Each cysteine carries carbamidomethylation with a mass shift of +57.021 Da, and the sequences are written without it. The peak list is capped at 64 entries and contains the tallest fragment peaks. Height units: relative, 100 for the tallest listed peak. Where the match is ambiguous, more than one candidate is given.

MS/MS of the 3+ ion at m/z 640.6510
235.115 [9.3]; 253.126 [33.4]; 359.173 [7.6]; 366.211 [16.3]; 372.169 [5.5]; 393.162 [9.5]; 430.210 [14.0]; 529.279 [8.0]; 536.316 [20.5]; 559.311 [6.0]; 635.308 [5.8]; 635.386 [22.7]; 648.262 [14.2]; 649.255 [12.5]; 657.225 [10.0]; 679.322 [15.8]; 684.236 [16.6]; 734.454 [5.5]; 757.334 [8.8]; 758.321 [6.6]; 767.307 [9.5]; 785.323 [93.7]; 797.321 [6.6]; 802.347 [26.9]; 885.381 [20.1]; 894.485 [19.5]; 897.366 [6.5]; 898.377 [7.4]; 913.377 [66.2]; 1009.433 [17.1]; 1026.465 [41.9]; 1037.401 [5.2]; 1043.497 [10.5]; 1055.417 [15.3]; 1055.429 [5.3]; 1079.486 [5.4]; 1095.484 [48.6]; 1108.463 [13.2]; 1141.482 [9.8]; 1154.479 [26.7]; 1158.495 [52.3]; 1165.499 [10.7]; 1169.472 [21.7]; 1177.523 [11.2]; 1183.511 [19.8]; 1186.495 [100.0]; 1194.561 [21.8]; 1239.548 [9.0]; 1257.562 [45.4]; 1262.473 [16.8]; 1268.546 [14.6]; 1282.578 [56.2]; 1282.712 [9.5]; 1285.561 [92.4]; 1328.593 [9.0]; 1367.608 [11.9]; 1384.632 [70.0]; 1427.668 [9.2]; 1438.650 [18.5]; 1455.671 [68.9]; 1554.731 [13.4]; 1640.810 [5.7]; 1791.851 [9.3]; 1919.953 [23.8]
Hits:
1. KTCEEHQLCVVAVLPH	near certain, 99%
Modified residues: only the fixed ones | Elemental formula: C82H134N24O25S2 | Calculated monoisotopic mass: 1918.9393 Da | Error: -4.2 ppm | Share of listed intensity explained: 68% | Source protein: Protein disulfide-isomerase A6 (Pdia6, Q922R8) | Neutral mass: 1918.931 Da | Order not fixed by the main ion series: T2-E5, P15-H16
What each peak is: y2 at 253.126 | internal CVV at 359.173 | y3 at 366.211 | b3-H2O at 372.169 | b6++ at 393.162 | internal CVVA at 430.210 | y5 at 536.316 | y6 at 635.386 | b5 at 648.262 | y7 at 734.454 | b6-H2O at 767.307 | b6 at 785.323 | a7 at 885.381 | y8 at 894.485 | b7 at 913.377 | b8-NH3 at 1009.433 | b8 at 1026.465 | a9 at 1158.495 | b9-NH3 at 1169.472 | b9 at 1186.495 | a10 at 1257.562 | b10-NH3 at 1268.546 | b10 at 1285.561 | b11-NH3 at 1367.608 | b11 at 1384.632 | a12 at 1427.668 | b12-NH3 at 1438.650 | b12 at 1455.671 | b13 at 1554.731 | y15 at 1791.851 | p at 1919.953

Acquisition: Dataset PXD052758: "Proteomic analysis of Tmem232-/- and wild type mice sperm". The biological material was derived from Mus musculus. Experimental condition: material: sperm from caudal epididymis; time: 8 weeks old; multiplexed genotypes: Tmem232 knockout and wild type. Digestion: trypsin. Measurements were performed with timsTOF Pro as the instrument. Note that fragments of known charge are reported as if singly charged.